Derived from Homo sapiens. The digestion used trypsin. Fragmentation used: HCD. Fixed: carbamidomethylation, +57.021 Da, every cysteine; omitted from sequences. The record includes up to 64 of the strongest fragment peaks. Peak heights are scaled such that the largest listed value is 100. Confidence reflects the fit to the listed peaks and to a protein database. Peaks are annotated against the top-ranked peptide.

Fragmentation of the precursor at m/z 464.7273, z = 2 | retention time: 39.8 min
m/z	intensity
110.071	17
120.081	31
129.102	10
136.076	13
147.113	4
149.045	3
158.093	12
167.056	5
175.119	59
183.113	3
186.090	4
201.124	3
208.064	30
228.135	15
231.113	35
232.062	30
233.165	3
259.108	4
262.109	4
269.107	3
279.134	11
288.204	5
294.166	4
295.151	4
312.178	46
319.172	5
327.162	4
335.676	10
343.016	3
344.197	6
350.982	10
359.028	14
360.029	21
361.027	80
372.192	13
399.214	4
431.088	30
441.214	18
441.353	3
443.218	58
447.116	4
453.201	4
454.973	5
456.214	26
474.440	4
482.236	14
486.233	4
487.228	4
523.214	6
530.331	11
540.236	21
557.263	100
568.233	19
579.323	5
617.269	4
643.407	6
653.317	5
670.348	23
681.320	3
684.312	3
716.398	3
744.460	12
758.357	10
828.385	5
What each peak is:
175.119	y1 +R
312.178	y2 +H
443.218	y3 +M
557.263	y4 +N
279.134	y4^2
670.348	y5 +L
335.676	y5^2
259.108	b2 +(pyro)-QF
372.192	b3 +L
486.233	b4 +N
158.093	y1-NH3
294.166	y2-H2O
295.151	y2-NH3
540.236	y4-NH3
653.317	y5-NH3
327.162	y5-NH3^2
231.113	a2
344.197	a3
456.214	parent-NH3^2
228.135	LN internal
269.107	MH internal
110.071	immonium H
120.081	immonium F
Candidates:
- (pyro)-QFLNMHR	almost certain, 99%
PTMs: cyclisation to pyroglutamate on the N-terminus
Elemental formula: C41H61N13O10S
Intensity explained: 54%
Cleavages seen: 5 of 6
Taxon: Homo sapiens
Precursor neutral mass: 927.440 Da
Residues the ladder does not order: Q1-F2